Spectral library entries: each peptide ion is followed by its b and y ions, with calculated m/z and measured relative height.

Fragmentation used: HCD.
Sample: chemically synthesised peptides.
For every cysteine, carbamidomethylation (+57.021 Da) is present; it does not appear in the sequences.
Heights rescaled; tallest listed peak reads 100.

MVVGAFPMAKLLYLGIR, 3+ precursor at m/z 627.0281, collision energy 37
175.12   11 y1, 231.12   56 b2, 288.20   1 y2, 330.18   6 b3, 345.22   11 y3, 458.31   12 y4, 488.32   4 y8^2+, 523.84   3 y9^2+
589.36   8 y10^2+, 621.37   30 y5, 637.89   69 y11^2+, 711.42   13 y12^2+, 734.46   40 y6, 746.94   2 y13^2+, 775.45   14 y14^2+, 824.98   9 y15^2+
847.54   58 y7, 975.63   35 y8, 1046.67   41 y9, 1177.71   29 y10, 1274.77   100 y11, 1421.83   4 y12, 1549.89   2 y14

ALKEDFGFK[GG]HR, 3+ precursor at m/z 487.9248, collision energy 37
156.59   16 y2^2+, 175.12   88 y1, 185.13   37 b2, 277.66   7 y3^2+, 312.18   88 y2, 351.20   23 y4^2+, 379.71   25 y5^2+, 442.27   7 b4
453.24   31 y6^2+, 510.75   12 y7^2+, 554.32   78 y3, 557.29   14 b5, 575.28   14 y8^2+, 639.32   34 y9^2+, 701.38   58 y4, 758.41   100 y5
905.47   64 y6, 1020.50   50 y7, 1149.54   44 y8

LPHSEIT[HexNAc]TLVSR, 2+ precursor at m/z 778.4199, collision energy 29
211.14   10 b2, 348.20   19 b3, 435.24   4 b4, 564.28   6 b5, 575.35   3 y5, 673.35   100 y10^2+, 721.88   10 y11^2+, 879.48   11 y6
992.56   12 y7, 1121.60   13 y8, 1208.64   25 y9, 1345.70   19 y10

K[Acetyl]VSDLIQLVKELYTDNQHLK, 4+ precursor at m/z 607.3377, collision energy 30
147.11   31 y1, 260.20   11 y2, 270.18   68 b2, 320.18   10 y5^2+, 349.71   9 b6^2+, 357.21   7 b3, 397.26   8 y3, 428.22   35 y7^2+
472.24   32 b4, 509.75   7 y8^2+, 585.32   78 b5, 639.36   48 y5, 648.38   46 b11^2+, 694.86   50 y11^2+, 698.41   12 b6, 719.72   69 y18^3+
744.40   50 y12^2+, 752.75   9 y19^3+, 754.38   62 y6, 800.94   74 y13^2+, 826.47   20 b7, 855.43   81 y7, 864.97   100 y14^2+, 921.51   26 y15^2+
1018.50   45 y8, 1131.58   9 y9, 1260.62   10 y10

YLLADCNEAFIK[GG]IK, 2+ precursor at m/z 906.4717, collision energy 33
147.11   13 y1, 260.20   15 y2, 277.15   100 b2, 390.24   25 b3, 502.33   61 y3, 576.30   6 b5, 615.42   26 y4, 711.86   7 y11^2+
762.49   34 y5, 768.40   8 y12^2+, 833.52   34 y6, 962.57   16 y7, 1076.61   19 y8, 1236.64   29 y9, 1351.67   46 y10, 1422.70   45 y11
1535.79   18 y12

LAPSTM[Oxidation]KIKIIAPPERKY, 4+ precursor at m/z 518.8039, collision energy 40
182.08   5 y1, 185.13   36 b2, 233.64   3 y3^2+, 310.18   5 y2, 346.69   18 y5^2+, 395.22   100 y6^2+, 430.73   7 y7^2+, 466.28   15 y3
487.28   1 y8^2+, 493.30   2 b14^3+, 493.79   11 b9^2+, 550.33   14 b10^2+, 595.32   12 y4, 597.68   1 y15^3+, 607.87   2 y10^2+, 692.37   92 y5
745.39   2 b7, 789.43   90 y6, 860.46   36 y7, 973.55   18 y8, 986.57   2 b9, 1086.63   6 y9, 1099.65   1 b10, 1214.73   3 y10

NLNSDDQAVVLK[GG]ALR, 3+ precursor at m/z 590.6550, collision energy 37
175.12   21 y1, 228.13   21 b2, 288.20   12 y2, 301.19   2 y4^2+, 342.18   4 b3, 357.73   6 y5^2+, 359.24   29 y3, 407.27   3 y6^2+
429.21   2 b4, 544.24   2 b5, 601.38   47 y4, 659.26   5 b6, 714.46   69 y5, 787.32   4 b7, 813.53   100 y6, 858.36   5 b8
912.60   50 y7, 957.43   1 b9, 983.64   33 y8, 1111.69   7 y9, 1226.72   5 y10, 1341.75   3 y11

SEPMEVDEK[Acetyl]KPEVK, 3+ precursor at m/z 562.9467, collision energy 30
147.11   11 y1, 217.08   43 b2, 246.18   26 y2, 375.22   1 y3, 385.74   7 y6^2+, 450.26   6 y7^2+, 472.28   30 y4, 507.78   6 y8^2+
557.31   11 y9^2+, 600.37   8 y5, 621.83   30 y10^2+, 687.35   35 y11^2+, 735.88   100 y12^2+, 770.48   6 y6, 899.52   6 y7, 1014.55   12 y8
1113.61   7 y9, 1242.66   7 y10, 1373.70   2 y11

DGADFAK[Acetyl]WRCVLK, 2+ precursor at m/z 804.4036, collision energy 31
147.11   66 y1, 173.06   9 b2, 244.09   30 b3, 260.20   63 y2, 359.12   51 b4, 506.19   30 b5, 516.29   8 y7^2+, 519.30   9 y4
551.81   7 y8^2+, 577.23   20 b6, 625.35   99 y9^2+, 675.40   40 y5, 682.86   35 y10^2+, 718.38   27 y11^2+, 746.89   100 y12^2+, 861.48   85 y6
1031.58   69 y7, 1089.51   8 b9, 1102.62   82 y8, 1348.61   32 b11, 1364.71   10 y10, 1461.69   30 b12

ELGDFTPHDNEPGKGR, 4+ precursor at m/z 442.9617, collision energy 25
243.13   3 b2, 257.66   17 y5^2+, 337.17   10 y9^3+, 369.52   34 y10^3+, 379.20   4 y7^2+, 403.20   17 y11^3+, 417.26   2 y4, 436.71   3 y8^2+
452.22   31 y12^3+, 490.56   15 y13^3+, 505.24   18 y9^2+, 509.57   100 y14^3+, 514.31   9 y5, 553.77   94 y10^2+, 604.29   15 y11^2+, 677.83   11 y12^2+
757.40   2 y7, 763.85   2 y14^2+, 872.42   3 y8

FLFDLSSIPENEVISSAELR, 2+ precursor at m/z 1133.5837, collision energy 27
261.16   3 b2, 523.26   8 b4, 636.34   4 b5, 662.35   4 y6, 723.37   3 b6, 775.43   3 y7, 810.40   3 b7, 874.50   3 y8
923.49   2 b8, 1343.68   100 y12, 1456.76   5 y13, 1543.80   6 y14, 1630.83   10 y15, 1849.92   2 b17

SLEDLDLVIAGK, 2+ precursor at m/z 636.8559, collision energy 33
147.11   8 y1, 201.12   100 b2, 204.13   33 y2, 275.17   70 y3, 330.17   12 b3, 388.26   76 y4, 445.19   17 b4, 487.32   32 y5
558.28   8 b5, 600.41   27 y6, 673.30   4 b6, 715.43   44 y7, 786.39   3 b7, 828.52   22 y8, 943.55   38 y9, 1072.59   53 y10

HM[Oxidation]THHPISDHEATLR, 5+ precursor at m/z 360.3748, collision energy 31
175.12   100 y1, 220.76   7 b5^3+, 285.10   21 b2, 288.20   41 y2, 330.64   28 b5^2+, 358.16   7 b9^3+, 363.70   48 y6^2+, 379.16   3 b6^2+
380.20   7 y10^3+, 386.15   7 b3, 389.25   59 y3, 403.85   3 b10^3+, 421.21   10 y7^2+, 460.29   79 y4, 464.73   45 y8^2+, 521.27   14 y9^2+
523.21   48 b4, 536.74   21 b9^2+, 589.33   55 y5, 660.27   10 b5, 726.39   14 y6, 841.42   3 y7, 928.45   7 y8

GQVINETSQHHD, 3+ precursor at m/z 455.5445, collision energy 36
134.04   2 y1, 186.09   100 b2, 271.10   64 y2, 285.16   11 b3, 312.13   4 y5^2+, 362.65   6 y6^2+, 408.16   56 y3, 427.18   3 y7^2+
484.20   12 y8^2+, 536.22   9 y4, 540.74   4 y9^2+, 623.25   46 y5, 724.30   48 y6, 853.34   19 y7, 967.39   42 y8, 1080.47   3 y9